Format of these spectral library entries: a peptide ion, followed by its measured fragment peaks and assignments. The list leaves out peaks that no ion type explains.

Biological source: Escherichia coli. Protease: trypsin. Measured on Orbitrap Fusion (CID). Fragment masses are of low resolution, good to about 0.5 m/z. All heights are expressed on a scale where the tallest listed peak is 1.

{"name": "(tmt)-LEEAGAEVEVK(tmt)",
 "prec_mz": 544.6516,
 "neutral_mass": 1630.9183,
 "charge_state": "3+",
 "mz_values": [302.7, 343.2, 352.3, 376.3, 377.4, 400.7, 458.2, 465.3, 475.4, 476.4, 505.8, 514.9, 579.4, 581.0, 586.3, 604.3, 605.4, 628.9, 703.4, 729.3, 730.4, 800.4, 801.5, 929.5, 1028.6, 1029.6, 1157.5, 1158.4],
 "intensity_values": [0.028, 0.045, 0.099, 0.683, 0.061, 0.055, 0.105, 0.240, 0.486, 0.070, 0.024, 0.958, 0.865, 0.027, 0.040, 0.416, 0.091, 1.000, 0.048, 0.032, 0.010, 0.106, 0.035, 0.360, 0.036, 0.020, 0.022, 0.013],
 "ann": ["y3(2+)", "b1", "y4(2+)", "y1", "y1 13C", "b6(2+)", "y2-NH3", "b7(2+)", "y2", "y2 13C", "b8-H2O(2+)", "b8(2+)", "b9(2+)", "y9(2+)", "y3-H2O", "y3", "y3 13C", "b10(2+)", "y4", "b5", "b5 13C", "b6", "b6 13C", "b7", "b8", "b8 13C", "b9", "b9 13C"]}
Match probability: 99%

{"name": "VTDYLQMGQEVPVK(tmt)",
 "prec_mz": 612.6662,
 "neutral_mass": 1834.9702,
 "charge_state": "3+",
 "mz_values": [286.7, 376.3, 475.5, 479.4, 493.3, 558.8, 572.3, 583.5, 592.1, 632.9, 720.3, 851.4, 852.3, 1036.5, 1165.5, 1166.5, 1264.6, 1265.5],
 "intensity_values": [0.383, 0.118, 0.070, 0.031, 0.045, 0.115, 1.000, 0.202, 0.147, 0.488, 0.147, 0.092, 0.030, 0.023, 0.265, 0.100, 0.214, 0.085],
 "ann": ["y3(2+)", "y1", "y2", "b4", "y7(2+)", "y8(2+)", "y3", "b10(2+)", "b5", "b11(2+)", "b6", "b7", "b7 13C", "b9", "b10", "b10 13C", "b11", "b11 13C"]}
Match probability: 99%

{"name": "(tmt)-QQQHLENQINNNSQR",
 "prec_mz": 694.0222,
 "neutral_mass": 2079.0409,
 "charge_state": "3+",
 "mz_values": [303.1, 376.2, 390.1, 486.1, 497.2, 554.2, 609.8, 614.3, 618.4, 674.9, 731.7, 732.4, 734.1, 751.4, 845.5, 846.3, 864.3, 889.4, 973.3, 1087.5, 1216.4, 1329.6, 1348.7],
 "intensity_values": [0.018, 0.239, 0.036, 0.092, 0.398, 0.155, 0.111, 0.263, 1.000, 0.427, 0.110, 0.527, 0.104, 0.210, 0.297, 0.119, 0.040, 0.064, 0.092, 0.260, 0.143, 0.051, 0.030],
 "ann": ["y2", "b4(2+)", "y3", "b2 or y4-H2O", "b6(2+)", "b7(2+)", "b8-NH3(2+) or b8-H2O(2+)", "b3", "y5 or b8(2+)", "b9(2+)", "b10(2+)", "y6", "y12(2+)", "b4", "y7", "y7 13C", "b5", "b13(2+)", "y8", "y9", "y10", "y11", "b9"]}
Match probability: 99%

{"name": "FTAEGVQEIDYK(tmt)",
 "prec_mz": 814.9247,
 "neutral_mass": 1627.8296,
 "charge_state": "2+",
 "mz_values": [376.3, 377.5, 449.1, 539.4, 540.3, 587.2, 605.3, 654.4, 691.3, 715.4, 733.4, 767.4, 844.3, 845.4, 862.3, 896.5, 957.4, 958.5, 975.4, 1007.5, 1024.5, 1123.5, 1180.5, 1236.5, 1253.5],
 "intensity_values": [0.425, 0.093, 0.090, 0.548, 0.249, 0.186, 0.279, 1.000, 0.400, 0.133, 0.203, 0.627, 0.092, 0.108, 0.129, 0.491, 0.097, 0.239, 0.277, 0.312, 0.725, 0.114, 0.178, 0.078, 0.082],
 "ann": ["y1", "y1 13C", "b4", "y2", "y2 13C", "b6-H2O", "b6", "y3", "y10(2+)", "b7-H2O", "b7", "y4", "b8-H2O", "b8-NH3", "b8", "y5", "b9-H2O", "b9-NH3", "b9", "y6-NH3", "y6", "y7", "y8", "b11-NH3", "b11"]}
Match probability: 99%

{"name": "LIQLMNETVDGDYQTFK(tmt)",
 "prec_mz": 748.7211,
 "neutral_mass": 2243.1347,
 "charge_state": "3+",
 "mz_values": [355.2, 376.3, 377.2, 523.3, 524.3, 579.2, 599.3, 601.7, 624.3, 625.4, 685.4, 713.4, 811.0, 842.4, 861.9, 935.4, 943.4, 944.5, 945.9, 1042.5, 1157.6, 1329.6],
 "intensity_values": [0.108, 1.000, 0.109, 0.817, 0.267, 0.142, 0.313, 0.306, 0.729, 0.328, 0.101, 0.162, 0.324, 0.275, 0.999, 0.207, 0.143, 0.099, 0.388, 0.329, 0.113, 0.157],
 "ann": ["b3", "y1", "y1 13C", "y2", "y2 13C", "b10(2+)", "b5", "y8(2+)", "y3", "y3 13C", "a6", "b6", "b14(2+)", "b7", "b15(2+)", "b16(2+)", "b8", "b8 13C", "y14(2+)", "b9", "b10", "b12"]}
Match probability: 99%